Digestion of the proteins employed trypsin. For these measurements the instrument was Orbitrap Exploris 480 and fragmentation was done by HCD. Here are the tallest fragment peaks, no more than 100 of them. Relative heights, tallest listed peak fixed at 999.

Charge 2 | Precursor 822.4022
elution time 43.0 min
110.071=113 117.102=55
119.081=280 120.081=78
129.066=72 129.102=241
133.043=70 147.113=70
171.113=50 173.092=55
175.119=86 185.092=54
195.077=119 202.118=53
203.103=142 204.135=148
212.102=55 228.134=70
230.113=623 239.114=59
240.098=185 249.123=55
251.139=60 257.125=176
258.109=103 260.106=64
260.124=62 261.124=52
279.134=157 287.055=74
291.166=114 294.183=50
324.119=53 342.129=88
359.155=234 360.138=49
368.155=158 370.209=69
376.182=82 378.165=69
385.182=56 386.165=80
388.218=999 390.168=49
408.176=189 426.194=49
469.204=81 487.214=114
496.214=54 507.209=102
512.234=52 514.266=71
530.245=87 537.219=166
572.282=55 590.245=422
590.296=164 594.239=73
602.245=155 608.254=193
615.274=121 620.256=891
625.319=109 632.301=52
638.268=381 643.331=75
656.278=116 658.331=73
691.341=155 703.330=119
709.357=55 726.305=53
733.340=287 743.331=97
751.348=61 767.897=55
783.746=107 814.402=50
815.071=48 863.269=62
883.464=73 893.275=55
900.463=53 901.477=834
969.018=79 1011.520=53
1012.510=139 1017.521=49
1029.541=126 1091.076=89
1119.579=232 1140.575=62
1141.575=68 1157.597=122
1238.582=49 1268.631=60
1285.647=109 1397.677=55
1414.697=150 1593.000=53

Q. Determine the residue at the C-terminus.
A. K, that is, lysine.

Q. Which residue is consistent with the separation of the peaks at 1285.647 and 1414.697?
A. gap=129.050; residue=glutamate (E); residue mass=129.043

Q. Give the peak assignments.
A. y1 +K = 147.113, y2 +G = 204.135, y3 +S = 291.166, y4 +P = 388.218, y5 +W(ox) = 590.296, y6 +T = 691.341, y8 +PL = 901.477, y9 +Q = 1029.541, y10 +Q = 1157.597, y11 +Q = 1285.647, y11++ = 643.331, y12 +E = 1414.697, b2 +TQ = 230.113, b3 +E = 359.155, b4 +Q = 487.214, b5 +Q = 615.274, b6 +Q = 743.331, y1-H2O = 129.102, y4-H2O = 370.209, y5-H2O = 572.282, y8-H2O = 883.464, y9-H2O = 1011.520, y9-NH3 = 1012.510, y10-NH3 = 1140.575, y11-NH3 = 1268.631, y12-NH3 = 1397.677, b2-H2O = 212.102, b3-NH3 = 342.129, b4-H2O = 469.204, b6-NH3 = 726.305, b10-H2O = 1238.582, a2 = 202.118, internal QEQ-H2O = 368.155, internal QQQ = 385.182, internal QEQ = 386.165, internal PLTW(ox) = 514.266, y10-NH3 13C = 1141.575

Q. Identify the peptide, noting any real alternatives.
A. TQEQQQPLTW(ox)PSGK, 0.90

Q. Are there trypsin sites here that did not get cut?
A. None present.